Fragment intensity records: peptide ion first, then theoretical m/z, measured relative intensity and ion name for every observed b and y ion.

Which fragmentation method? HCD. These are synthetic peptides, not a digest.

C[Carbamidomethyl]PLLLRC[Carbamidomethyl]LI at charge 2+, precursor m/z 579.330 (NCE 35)
132.102(14.2) "y1+";245.186(3.2) "y2+";258.091(15.4) "b2+";371.175(70.0) "b3+"
377.226(8.6) "b6++";405.217(4.9) "y3+";457.241(10.0) "b7++";484.259(6.8) "b4+"
499.315(13.6) "y8++";513.783(8.2) "b8++";561.318(30.0) "y4+";597.343(2.6) "b5+"
674.402(81.3) "y5+";753.444(7.3) "b6+";787.486(100.0) "y6+";900.570(78.3) "y7+"
997.623(25.1) "y8+";1026.559(4.7) "b8+"

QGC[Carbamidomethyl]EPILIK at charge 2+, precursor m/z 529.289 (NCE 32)
147.113(56.8) "y1+";186.087(18.9) "b2+";260.197(42.7) "y2+";292.213(3.8) "y5++"
346.118(3.9) "b3+";373.281(35.1) "y3+";436.749(4.4) "y7++";475.161(2.6) "b4+"
486.365(6.6) "y4+";572.213(1.3) "b5+";583.418(100.0) "y5+";685.297(3.3) "b6+"
712.460(18.4) "y6+";798.381(2.9) "b7+";872.491(12.0) "y7+";911.466(1.0) "b8+"
929.512(13.4) "y8+"

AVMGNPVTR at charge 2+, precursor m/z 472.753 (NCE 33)
171.113(18.3) "b2+";175.119(40.4) "y1+";236.648(1.7) "y4++";276.167(2.1) "y2+"
375.235(1.7) "y3+";387.700(1.9) "y7++";472.288(100.0) "y4+";586.331(11.4) "y5+"
643.352(54.2) "y6+";774.393(86.6) "y7+"

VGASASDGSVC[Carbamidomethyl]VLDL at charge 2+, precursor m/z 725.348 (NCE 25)
132.102(17.7) "y1+";247.129(100.0) "y2+";360.213(37.2) "y3+";386.203(12.2) "b5+"
588.262(9.2) "b7+";619.312(13.4) "y5+";831.384(31.8) "b10+";991.415(47.9) "b11+"
1090.483(92.5) "b12+";1203.567(29.8) "b13+";1318.594(21.6) "b14+"

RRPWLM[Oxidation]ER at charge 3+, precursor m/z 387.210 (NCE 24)
157.108(31.9) "b2++";175.119(100.0) "y1+";205.635(0.8) "b3++";226.102(2.4) "y3++"
282.644(10.9) "y4++";298.674(5.6) "b4++";304.162(25.6) "y2+";313.210(15.9) "b2+"
355.216(21.6) "b5++";410.262(3.9) "b3+";424.210(21.1) "y6++";428.734(33.7) "b6++"
451.197(71.8) "y3+";493.255(74.0) "b7++";502.261(63.0) "y7++";564.281(35.2) "y4+"
750.360(7.0) "y5+";847.413(11.0) "y6+"

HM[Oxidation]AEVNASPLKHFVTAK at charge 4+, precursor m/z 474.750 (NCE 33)
147.113(28.8) "y1+";218.150(15.4) "y2+";243.094(7.1) "b4++";285.102(28.6) "b2+"
292.628(4.4) "b5++";319.198(24.9) "y3+";347.547(11.8) "y9+++";349.650(4.8) "b6++"
351.700(7.6) "y6++";356.139(22.2) "b3+";376.557(1.8) "y10+++";385.169(4.1) "b7++"
415.748(5.8) "y7++";418.266(14.9) "y4+";472.290(7.6) "y8++";485.181(100.0) "b4+"
520.816(76.2) "y9++";564.332(27.9) "y10++";565.334(23.6) "y5+";584.250(36.2) "b5+"
599.851(15.5) "y11++";656.872(9.3) "y12++";698.293(37.9) "b6+";702.393(39.6) "y6+"
769.330(8.8) "b7+";830.488(23.8) "y7+";943.572(8.1) "y8+";1040.625(10.5) "y9+"

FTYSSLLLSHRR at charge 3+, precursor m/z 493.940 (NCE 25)
175.119(0.8) "y1+";249.123(11.4) "b2+";278.159(0.1) "y4++";334.701(0.3) "y5++"
391.243(0.4) "y6++";412.187(0.1) "b3+";447.785(1.0) "y7++";491.301(5.0) "y8++"
499.219(0.2) "b4+";534.817(19.1) "y9++";555.311(0.1) "y4+";616.349(100.0) "y10++"
653.351(0.1) "b11++";666.873(33.7) "y11++"

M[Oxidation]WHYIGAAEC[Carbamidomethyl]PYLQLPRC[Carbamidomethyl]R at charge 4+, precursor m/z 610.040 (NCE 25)
175.119(2.2) "y1+";401.554(11.9) "y9+++";438.197(2.2) "b7++";454.897(9.2) "y10+++"
471.181(1.7) "b3+";471.769(3.6) "y7++";473.716(4.2) "b8++";538.237(7.8) "b9++"
553.300(4.9) "y8++";601.827(100.0) "y9++";618.252(1.6) "b10++";681.842(29.7) "y10++"
746.363(12.1) "y11++";747.328(3.4) "b5+";781.882(4.9) "y12++";804.350(1.7) "b6+"
845.911(3.6) "y14++";875.387(9.1) "b7+";946.424(10.7) "b8+";1075.467(10.3) "b9+"
1235.497(2.1) "b10+"